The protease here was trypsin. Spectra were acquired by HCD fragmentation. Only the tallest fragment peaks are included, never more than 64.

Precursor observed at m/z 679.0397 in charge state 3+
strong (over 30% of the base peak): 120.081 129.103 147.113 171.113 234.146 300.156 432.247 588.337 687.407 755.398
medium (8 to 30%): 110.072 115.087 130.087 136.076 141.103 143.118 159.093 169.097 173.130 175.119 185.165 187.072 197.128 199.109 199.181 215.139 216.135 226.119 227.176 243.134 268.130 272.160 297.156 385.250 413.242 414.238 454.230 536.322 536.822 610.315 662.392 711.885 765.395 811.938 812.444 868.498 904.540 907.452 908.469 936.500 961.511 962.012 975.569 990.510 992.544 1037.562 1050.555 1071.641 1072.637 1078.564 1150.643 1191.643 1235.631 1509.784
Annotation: none
Candidate: no peptide assigned
Observed mass: 2034.097 Da